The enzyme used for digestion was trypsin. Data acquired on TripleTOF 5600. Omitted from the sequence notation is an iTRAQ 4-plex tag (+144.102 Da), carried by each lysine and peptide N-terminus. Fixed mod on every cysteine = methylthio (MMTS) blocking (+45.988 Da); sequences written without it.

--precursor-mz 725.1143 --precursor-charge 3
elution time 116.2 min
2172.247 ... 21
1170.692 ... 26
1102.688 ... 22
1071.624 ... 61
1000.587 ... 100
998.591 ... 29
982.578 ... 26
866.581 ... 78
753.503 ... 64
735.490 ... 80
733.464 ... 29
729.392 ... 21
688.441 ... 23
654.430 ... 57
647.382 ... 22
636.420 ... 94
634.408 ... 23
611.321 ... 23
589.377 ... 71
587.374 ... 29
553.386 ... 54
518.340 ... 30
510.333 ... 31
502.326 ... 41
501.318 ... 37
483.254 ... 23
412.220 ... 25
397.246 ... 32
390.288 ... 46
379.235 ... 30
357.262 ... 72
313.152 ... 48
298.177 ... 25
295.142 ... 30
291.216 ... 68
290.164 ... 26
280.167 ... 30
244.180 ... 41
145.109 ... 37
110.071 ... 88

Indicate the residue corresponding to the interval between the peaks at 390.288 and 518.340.
The spacing of 128.052 matches glutamine (Q), whose residue mass is 128.059.

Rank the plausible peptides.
{"VLPVTVIHVAPNTVAQVK": "99%"}

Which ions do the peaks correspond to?
291.22 y(1)+ +K, 390.29 y(2)+ +V, 518.34 y(3)+ +Q, 589.38 y(4)+ +A, 688.44 y(5)+ +V, 1000.59 y(8)+ +PNT, 1071.62 y(9)+ +A, 1170.69 y(10)+ +V, 244.18 b(1)+ +V, 357.26 b(2)+ +L, 553.39 b(4)+ +PV, 654.43 b(5)+ +T, 753.50 b(6)+ +V, 866.58 b(7)+ +I, 502.33 b(8)++ +H, 587.37 b(10)++ +VA, 501.32 y(3)-NH3+, 982.58 y(8)-H2O+, 636.42 b(5)-H2O+, 735.49 b(6)-H2O+, 280.17 internal-PVT-H2O, 295.14 internal-PNT-H2O, 298.18 internal-PVT, 313.15 internal-PNT, 397.25 internal-PVTV, 412.22 internal-PNTV, 483.25 internal-PNTVA, 647.38 internal-PVTVIH, 110.07 imm. H, 145.11 cleaved tag

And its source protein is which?
Large ribosomal subunit protein uL3 (rplC, B5ELX9), residues 22 to 39.